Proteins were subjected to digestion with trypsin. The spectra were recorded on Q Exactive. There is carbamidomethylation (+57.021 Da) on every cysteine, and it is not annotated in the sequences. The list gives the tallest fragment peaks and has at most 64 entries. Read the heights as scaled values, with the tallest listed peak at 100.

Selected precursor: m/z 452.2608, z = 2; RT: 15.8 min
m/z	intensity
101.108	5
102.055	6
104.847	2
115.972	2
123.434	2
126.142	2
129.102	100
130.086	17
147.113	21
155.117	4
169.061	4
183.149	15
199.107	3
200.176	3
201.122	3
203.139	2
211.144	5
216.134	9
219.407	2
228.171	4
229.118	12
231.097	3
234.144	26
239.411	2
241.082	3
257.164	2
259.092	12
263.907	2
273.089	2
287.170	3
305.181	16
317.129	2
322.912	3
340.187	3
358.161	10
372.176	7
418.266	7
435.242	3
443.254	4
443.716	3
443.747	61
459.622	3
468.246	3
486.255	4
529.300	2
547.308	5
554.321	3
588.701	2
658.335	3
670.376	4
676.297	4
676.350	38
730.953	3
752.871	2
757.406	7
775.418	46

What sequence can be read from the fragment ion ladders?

Precursor m/z 452.2608 at 2+ works out to 902.507 Da neutral mass.

y ladder (C-terminus first), start = water + proton (19.018):
y1 147.113: +128.095 = K
y2 234.144: +87.031 = S
y3 305.181: +71.037 = A
y4 418.266: +113.085 = L/I
y5 547.308: +129.042 = E
y6 676.350: +129.042 = E
y7 775.418: +99.068 = V
Step from the last y ion to MH+: 128.10 = K

b ions read from the N-terminal end; the starting point is a proton (1.007):
b2 228.171: +227.164 = a gap consistent with K + V
b4 486.255: +258.084 = perhaps E + E
b6 670.376: +184.121 = a gap consistent with A + L/I
b7 757.406: +87.030 = S
The gap from the last b ion to the whole peptide (MH+, less water) is 128.10, which corresponds to K

So the match is KVEEIASK, and its mass works out to 902.507 Da. The mass differences alone cannot distinguish L from I.

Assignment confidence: 99%
Fragment annotation: a1 101.108 | E immonium 102.055 | y1-H2O 129.102 | y1-NH3 130.086 | y1 147.113 | a2 200.176 | y4-NH3^2+ 201.122 | b2-NH3 211.144 | y2-H2O 216.134 | b2 228.171 | int(VE) 229.118 | int(EE-CO) 231.097 | y2 234.144 | int(EE-H2O) 241.082 | int(EE) 259.092 | y3-H2O 287.170 | y3 305.181 | b3-NH3 340.187 | int(VEE) 358.161 | int(EEI) 372.176 | y4 418.266 | precursor-H2O^2+ 443.254 | precursor-NH3^2+ 443.747 | b4-H2O 468.246 | b4 486.255 | y5-H2O 529.300 | y5 547.308 | y6-H2O 658.335 | b6 670.376 | y6 676.350 | b7 757.406 | y7 775.418